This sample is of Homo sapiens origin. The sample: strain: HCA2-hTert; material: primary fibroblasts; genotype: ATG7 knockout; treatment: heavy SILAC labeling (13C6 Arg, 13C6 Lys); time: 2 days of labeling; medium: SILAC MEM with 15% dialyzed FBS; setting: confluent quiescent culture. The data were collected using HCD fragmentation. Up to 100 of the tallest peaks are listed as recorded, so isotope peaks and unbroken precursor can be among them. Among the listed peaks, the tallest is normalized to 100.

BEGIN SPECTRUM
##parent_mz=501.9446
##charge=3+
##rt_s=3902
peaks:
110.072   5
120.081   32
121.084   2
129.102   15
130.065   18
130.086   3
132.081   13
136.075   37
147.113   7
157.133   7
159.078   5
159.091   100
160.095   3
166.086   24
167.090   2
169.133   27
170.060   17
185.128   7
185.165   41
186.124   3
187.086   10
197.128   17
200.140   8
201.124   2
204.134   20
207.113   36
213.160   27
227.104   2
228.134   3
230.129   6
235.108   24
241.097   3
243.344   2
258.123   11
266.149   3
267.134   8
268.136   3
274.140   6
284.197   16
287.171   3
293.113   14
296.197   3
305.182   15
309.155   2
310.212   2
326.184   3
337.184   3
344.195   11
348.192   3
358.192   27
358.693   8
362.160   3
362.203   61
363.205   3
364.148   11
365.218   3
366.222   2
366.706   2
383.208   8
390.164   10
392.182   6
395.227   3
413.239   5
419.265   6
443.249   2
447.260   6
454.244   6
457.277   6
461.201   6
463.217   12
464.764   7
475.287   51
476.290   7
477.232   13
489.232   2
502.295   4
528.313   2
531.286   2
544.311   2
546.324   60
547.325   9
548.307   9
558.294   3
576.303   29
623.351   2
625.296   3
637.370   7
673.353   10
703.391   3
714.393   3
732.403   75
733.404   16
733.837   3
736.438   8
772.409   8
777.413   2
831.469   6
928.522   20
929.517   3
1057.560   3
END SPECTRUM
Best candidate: VLAYEPVWAIGTGK [99%]
Mods: none; Calculated monoisotopic mass: 1502.8133 Da; Intensity explained: 79%; Bond coverage: 12 of 13; Protein's organism: Homo sapiens; Residues the ladder does not order: V1-L2
Peak assignments: 129.102 -> y1-H2O, 130.086 -> y1-NH3, 136.075 -> Imm-Y, 147.113 -> y1, 157.133 -> int LA-CO, 159.078 -> int GT, 159.091 -> Imm-W, 160.095 -> Imm-W 13C, 169.133 -> int PV-CO, 185.128 -> int LA, 185.165 -> a2, 186.124 -> y2-H2O, 197.128 -> int PV, 204.134 -> y2, 207.113 -> int AY-CO, 213.160 -> b2, 227.104 -> int EP, 230.129 -> int WA-CO, 235.108 -> int AY, 258.123 -> int WA, 284.197 -> b3, 287.171 -> y3-H2O, 293.113 -> int YE, 305.182 -> y3, 344.195 -> y4-H2O, 348.192 -> int LAY, 358.192 -> y7-NH3²⁺, 358.693 -> y7-NH3²⁺ 13C, 362.203 -> y4, 363.205 -> y4 13C, 364.148 -> int AYE, 366.706 -> y7²⁺, 383.208 -> int PVW, 390.164 -> int YEP, 419.265 -> a4, 447.260 -> b4, 454.244 -> int PVWA, 457.277 -> y5-H2O, 461.201 -> int AYEP, 464.764 -> y9²⁺, 475.287 -> y5, 476.290 -> y5 13C, 477.232 -> int LAYE, 489.232 -> int YEPV, 528.313 -> y6-H2O, 546.324 -> y6, 547.325 -> y6 13C, 548.307 -> a5, 558.294 -> b5-H2O, 576.303 -> b5, 673.353 -> b6, 714.393 -> y7-H2O, 732.403 -> y7, 733.404 -> y7 13C, 831.469 -> y8, 928.522 -> y9, 929.517 -> y9 13C, 1057.560 -> y10